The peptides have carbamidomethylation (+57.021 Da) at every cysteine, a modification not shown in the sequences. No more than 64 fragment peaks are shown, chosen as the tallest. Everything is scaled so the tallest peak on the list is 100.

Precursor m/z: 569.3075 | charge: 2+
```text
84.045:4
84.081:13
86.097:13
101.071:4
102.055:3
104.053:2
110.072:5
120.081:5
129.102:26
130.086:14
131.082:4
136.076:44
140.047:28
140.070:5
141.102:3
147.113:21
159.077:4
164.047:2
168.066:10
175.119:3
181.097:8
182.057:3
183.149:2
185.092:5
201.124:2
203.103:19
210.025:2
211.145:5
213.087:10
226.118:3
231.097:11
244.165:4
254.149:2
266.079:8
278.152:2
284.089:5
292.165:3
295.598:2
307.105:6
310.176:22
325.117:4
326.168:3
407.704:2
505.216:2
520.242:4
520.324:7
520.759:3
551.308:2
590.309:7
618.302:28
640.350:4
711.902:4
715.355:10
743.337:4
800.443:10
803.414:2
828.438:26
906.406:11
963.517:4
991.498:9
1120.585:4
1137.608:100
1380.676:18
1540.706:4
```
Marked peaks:
ion	m/z
p	1137.608
Imm-Y	136.076
b5	618.302
y1-H2O	129.102
b7	828.438
y2	310.176
y1	147.113
y1-NH3	130.086
Imm-L/I	86.097
Imm-K-NH3	84.081
a7	800.443
b6	715.355
b8	991.498
a5	590.309
y2-H2O	292.165
b4	505.216
Match: RCTSIPLYK
Confidence: 99%
Mods: only the fixed ones; Calculated monoisotopic mass: 1136.6012 Da; Mass error: -0.7 ppm; Intensity explained: 57%; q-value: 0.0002; Observed mass: 1136.600 Da

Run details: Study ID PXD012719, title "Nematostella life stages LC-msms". Species of origin: Nematostella vectensis. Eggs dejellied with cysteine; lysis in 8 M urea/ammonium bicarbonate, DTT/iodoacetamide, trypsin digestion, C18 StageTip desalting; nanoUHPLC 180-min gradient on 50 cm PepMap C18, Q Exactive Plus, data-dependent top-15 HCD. Cleavage enzyme: trypsin. Processing: isotope clusters collapsed and converted to charge 1; other peaks left as measured.